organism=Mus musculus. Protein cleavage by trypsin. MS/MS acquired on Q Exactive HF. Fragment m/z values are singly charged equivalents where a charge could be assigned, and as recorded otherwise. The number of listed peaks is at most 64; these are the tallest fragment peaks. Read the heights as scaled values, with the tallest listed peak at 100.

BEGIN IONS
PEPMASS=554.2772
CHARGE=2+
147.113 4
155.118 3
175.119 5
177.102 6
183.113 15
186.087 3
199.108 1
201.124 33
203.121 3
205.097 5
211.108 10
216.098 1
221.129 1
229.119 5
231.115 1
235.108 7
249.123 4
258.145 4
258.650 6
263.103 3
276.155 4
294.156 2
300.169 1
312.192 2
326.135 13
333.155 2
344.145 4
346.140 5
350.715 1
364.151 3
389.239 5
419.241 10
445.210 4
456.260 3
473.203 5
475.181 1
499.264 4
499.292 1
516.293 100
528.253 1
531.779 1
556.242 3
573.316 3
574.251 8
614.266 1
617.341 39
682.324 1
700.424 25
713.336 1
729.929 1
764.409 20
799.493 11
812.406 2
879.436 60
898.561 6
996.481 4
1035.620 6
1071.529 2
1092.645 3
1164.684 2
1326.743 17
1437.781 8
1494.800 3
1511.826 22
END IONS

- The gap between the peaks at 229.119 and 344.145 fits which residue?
  Here the gap is 115.026, a match for aspartate (D) with its residue mass of 115.027.

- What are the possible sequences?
  EVDFTPPFR
Match probability: 99%
Could also be: none

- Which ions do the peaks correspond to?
  y1 = 175.12 | y3 = 419.24 | y4 = 516.29 | y4²⁺ = 258.65 | y5 = 617.34 | y6 = 764.41 | y7 = 879.44 | b2 = 229.12 | b3 = 344.15 | y4-NH3 = 499.26 | y5-H2O²⁺ = 300.17 | b2-H2O = 211.11 | b3-H2O = 326.14 | b4-H2O = 473.20 | b5-H2O = 574.25 | a2 = 201.12 | TP internal = 199.11 | FT-CO internal = 221.13 | FT-H2O internal = 231.12 | DF-CO internal = 235.11 | FT internal = 249.12 | DF internal = 263.10 | DFT-H2O internal = 346.14 | DFT internal = 364.15